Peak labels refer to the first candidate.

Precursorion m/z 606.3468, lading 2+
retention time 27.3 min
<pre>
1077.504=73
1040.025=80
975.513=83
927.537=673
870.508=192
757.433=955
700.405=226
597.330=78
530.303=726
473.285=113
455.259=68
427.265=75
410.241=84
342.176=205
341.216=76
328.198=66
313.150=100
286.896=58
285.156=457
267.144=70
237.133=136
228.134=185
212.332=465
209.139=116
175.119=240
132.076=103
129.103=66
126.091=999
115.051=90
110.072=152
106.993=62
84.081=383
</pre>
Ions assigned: [(175.119, "y_1"), (473.285, "y_4"), (757.433, "y_6"), (228.134, "b_2"), (341.216, "b_3"), (455.259, "b_4"), (427.265, "a_4"), (597.330, "p-H2O 2+"), (342.176, "int INN"), (126.091, "imm K(ac)-NH3")]
Top hit: NLINNK[Acetyl]IANR
Match probability: 99%
Modifications: acetylation on K6 | Molecular formula: C51H90N18O16 | Monoisotopic mass: 1210.6782 Da | Share of listed intensity explained: 40% | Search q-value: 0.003 | Protein's organism: Homo sapiens | Neutral mass: 1210.679 Da

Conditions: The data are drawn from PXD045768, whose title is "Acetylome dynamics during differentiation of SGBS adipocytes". Sample organism: Homo sapiens. Sample conditions: strain: SGBS; material: differentiating adipocytes (cells); treatment: adipogenic differentiation; extract: acetyl-lysine immunoaffinity enriched peptides. The sample was digested using trypsin. Measurements were performed with Q Exactive HF as the instrument.